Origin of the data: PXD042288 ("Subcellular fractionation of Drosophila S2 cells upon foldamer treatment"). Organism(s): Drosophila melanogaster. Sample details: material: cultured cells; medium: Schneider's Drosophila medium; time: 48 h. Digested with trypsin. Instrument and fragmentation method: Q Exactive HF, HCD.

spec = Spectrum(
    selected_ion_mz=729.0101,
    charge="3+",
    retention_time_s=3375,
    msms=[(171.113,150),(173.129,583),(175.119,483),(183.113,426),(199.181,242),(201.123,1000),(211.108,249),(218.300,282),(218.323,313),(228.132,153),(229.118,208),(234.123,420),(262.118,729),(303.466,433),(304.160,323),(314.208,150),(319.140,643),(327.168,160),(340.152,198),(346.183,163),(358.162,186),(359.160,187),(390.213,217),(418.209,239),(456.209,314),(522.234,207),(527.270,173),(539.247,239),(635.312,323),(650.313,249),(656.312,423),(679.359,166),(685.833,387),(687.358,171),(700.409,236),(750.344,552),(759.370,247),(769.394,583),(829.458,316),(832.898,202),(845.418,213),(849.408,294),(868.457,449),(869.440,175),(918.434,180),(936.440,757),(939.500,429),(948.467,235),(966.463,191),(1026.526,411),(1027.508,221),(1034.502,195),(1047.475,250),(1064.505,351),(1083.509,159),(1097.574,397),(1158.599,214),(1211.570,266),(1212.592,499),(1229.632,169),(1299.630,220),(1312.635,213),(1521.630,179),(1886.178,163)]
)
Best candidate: EVEYFFASDASAVIEHTNR
Probability correct: 99%
Calculated monoisotopic mass: 2184.0124 Da
Bond coverage: 16 of 18
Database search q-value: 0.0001
Labelled peaks:
175.119	y1
201.123	a2
211.108	b2-H2O
229.118	b2
340.152	b3-H2O
358.162	b3
390.213	y3
527.270	y4
539.247	int VEYF
650.313	y12^2
656.312	y5
685.833	y13^2
759.370	y14^2
769.394	y6
832.898	y15^2
868.457	y7
939.500	y8
1026.526	y9
1097.574	y10
1212.592	y11
1299.630	y12